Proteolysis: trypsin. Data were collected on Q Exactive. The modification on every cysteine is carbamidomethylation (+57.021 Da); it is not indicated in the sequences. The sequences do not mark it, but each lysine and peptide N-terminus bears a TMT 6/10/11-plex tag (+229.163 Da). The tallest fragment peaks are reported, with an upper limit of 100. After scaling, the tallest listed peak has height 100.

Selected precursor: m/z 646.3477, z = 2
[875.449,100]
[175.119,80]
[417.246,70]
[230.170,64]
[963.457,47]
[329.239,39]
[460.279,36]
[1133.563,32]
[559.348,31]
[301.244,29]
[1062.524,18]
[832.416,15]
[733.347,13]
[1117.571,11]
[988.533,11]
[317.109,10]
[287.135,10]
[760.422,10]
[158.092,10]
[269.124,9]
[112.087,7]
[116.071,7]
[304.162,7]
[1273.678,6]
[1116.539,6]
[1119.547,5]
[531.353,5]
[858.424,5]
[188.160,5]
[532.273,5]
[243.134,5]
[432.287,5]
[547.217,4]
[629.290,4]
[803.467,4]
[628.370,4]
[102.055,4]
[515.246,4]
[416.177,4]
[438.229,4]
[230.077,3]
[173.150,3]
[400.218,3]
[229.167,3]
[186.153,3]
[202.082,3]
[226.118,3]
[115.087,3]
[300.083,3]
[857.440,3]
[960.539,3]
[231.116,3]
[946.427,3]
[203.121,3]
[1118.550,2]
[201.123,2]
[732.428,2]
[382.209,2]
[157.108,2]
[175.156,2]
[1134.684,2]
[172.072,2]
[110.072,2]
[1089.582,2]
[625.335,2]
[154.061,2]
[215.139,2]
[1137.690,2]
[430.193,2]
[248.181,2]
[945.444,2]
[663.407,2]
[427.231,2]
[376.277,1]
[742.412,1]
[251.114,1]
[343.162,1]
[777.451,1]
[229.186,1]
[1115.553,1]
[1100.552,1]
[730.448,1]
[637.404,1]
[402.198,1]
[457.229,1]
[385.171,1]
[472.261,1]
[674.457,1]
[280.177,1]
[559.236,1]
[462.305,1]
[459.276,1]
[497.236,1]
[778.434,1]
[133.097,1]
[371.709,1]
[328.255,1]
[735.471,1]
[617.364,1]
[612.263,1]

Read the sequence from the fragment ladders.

The neutral mass of the precursor (m/z 646.3477, 2+) is 1290.681 Da.

Starting from water plus a proton (19.018), the y series reads from the C-terminus:
y1 175.119: +156.101 = R
y2 304.162: +129.043 = E
y3 417.246: +113.084 = L/I
y4 532.273: +115.027 = D
y6 733.347: +201.074 = a gap (could be N + S, in either order)
y7 832.416: +99.069 = V
y8 963.457: +131.041 = M
Last y -> MH+ (whole peptide): 328.23 = V with the terminal +229.16

Reading the b ions from the N-terminus, with a proton (1.007) as the start:
b1 329.239: +328.232 = V with the terminal +229.16
b2 460.279: +131.040 = M
b3 559.348: +99.069 = V
b5 760.422: +201.074 = a gap (could be N + S, in either order)
b6 875.449: +115.027 = D
b7 988.533: +113.084 = L/I
b8 1117.571: +129.038 = E
Step from the last b ion to MH+ less water: 156.11 = R

These steps get as far as VMV<201.074>DLER, leaving the gaps open. Any L could be I.

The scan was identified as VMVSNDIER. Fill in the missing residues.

The gap of 201.074 is SN, calculated 201.075.
Calculated mass 1290.680 Da; observed 1290.681 Da.

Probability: 0.99
Fragment assignments: 175.119 (y1) | 304.162 (y2) | 417.246 (y3) | 532.273 (y4) | 733.347 (y6) | 832.416 (y7) | 963.457 (y8) | 329.239 (b1) | 460.279 (b2) | 559.348 (b3) | 760.422 (b5) | 875.449 (b6) | 988.533 (b7) | 1117.571 (b8) | 157.108 (y1-H2O) | 158.092 (y1-NH3) | 287.135 (y2-NH3) | 400.218 (y3-NH3) | 515.246 (y4-NH3) | 629.290 (y5-NH3) | 945.444 (y8-H2O) | 946.427 (y8-NH3) | 628.370 (b4-H2O) | 742.412 (b5-H2O) | 857.440 (b6-H2O) | 858.424 (b6-NH3) | 1100.552 (b8-NH3) | 301.244 (a1) | 432.287 (a2) | 531.353 (a3) | 732.428 (a5) | 960.539 (a7) | 1089.582 (a8) | 202.082 (int(SN)) | 203.121 (int(MV-CO)) | 215.139 (int(IE-CO)) | 230.077 (int(ND)) | 231.116 (int(MV)) | 243.134 (int(IE)) | 317.109 (int(SND)) | 343.162 (int(NDI)) | 416.177 (int(VSND)) | 430.193 (int(SNDI)) | 102.055 (immonium E) | 112.087 (immonium R-NH3) | 230.170 (tag ion)